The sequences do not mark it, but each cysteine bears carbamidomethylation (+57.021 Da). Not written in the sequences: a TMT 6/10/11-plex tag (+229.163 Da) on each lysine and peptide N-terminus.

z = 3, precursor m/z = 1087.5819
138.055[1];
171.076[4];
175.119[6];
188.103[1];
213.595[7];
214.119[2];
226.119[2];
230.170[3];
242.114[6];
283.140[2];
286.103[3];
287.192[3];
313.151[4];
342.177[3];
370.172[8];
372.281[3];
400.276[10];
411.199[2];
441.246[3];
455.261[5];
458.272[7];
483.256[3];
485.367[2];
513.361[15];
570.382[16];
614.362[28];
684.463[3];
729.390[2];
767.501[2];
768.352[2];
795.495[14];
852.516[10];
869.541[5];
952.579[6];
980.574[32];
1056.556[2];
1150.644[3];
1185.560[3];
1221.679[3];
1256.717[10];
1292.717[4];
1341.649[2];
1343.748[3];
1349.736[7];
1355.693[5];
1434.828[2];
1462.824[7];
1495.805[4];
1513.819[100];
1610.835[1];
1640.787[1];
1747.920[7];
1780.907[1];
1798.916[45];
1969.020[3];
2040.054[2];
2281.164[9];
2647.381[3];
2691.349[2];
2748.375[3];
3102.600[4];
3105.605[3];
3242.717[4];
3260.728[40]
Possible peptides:
1) GLLGPQGQP(+15.99)GAAGIP(+15.99)GDP(+15.99)GSP(+15.99)GKDGVP(+15.99)GIR, likely, 75%
Precursor neutral mass: 3259.724 Da
Fragment matches: 171.076 is int(P(+15.99)G), 175.119 is y1, 214.119 is int(QP(+15.99)-CO), 226.119 is int(PQ), 230.170 is intact tag, 242.114 is int(QP(+15.99)), 283.140 is int(GPQ), 286.103 is int(P(+15.99)GD), 287.192 is b1, 313.151 is int(P(+15.99)GAA), 370.172 is int(QP(+15.99)GA), 372.281 is a2, 400.276 is b2, 411.199 is int(PQGQ), 441.246 is y4-NH3, 458.272 is y4, 483.256 is int(P(+15.99)GAAGI), 485.367 is a3, 513.361 is b3, 570.382 is b4, 614.362 is y6, 729.390 is y7, 767.501 is a6, 795.495 is b6, 852.516 is b7, 952.579 is a8, 980.574 is b8, 1150.644 is b10, 1221.679 is b11, 1256.717 is y10, 1292.717 is b12, 1343.748 is y11, 1349.736 is b13, 1434.828 is a14, 1462.824 is b14, 1495.805 is y13-H2O, 1513.819 is y13, 1610.835 is y14-H2O, 1747.920 is b17, 1780.907 is y16-H2O, 1798.916 is y16, 1969.020 is y18, 2040.054 is y19, 2281.164 is y22, 2647.381 is b24, 2691.349 is y26, 2748.375 is y27, 3260.728 is prec

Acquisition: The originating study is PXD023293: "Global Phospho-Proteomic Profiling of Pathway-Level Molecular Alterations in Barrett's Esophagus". Species of origin: Homo sapiens. Conditions of this sample: material: esophageal biopsy; multiplexed: Barrett's esophagus, paired adjacent normal and non-Barrett's control biopsies. The peptides come from proteins digested with trypsin. The mass spectrometer used for acquisition was Q Exactive HF-X. The peak lists were processed by MaxQuant, which moves fragments of known charge to their 1+ m/z.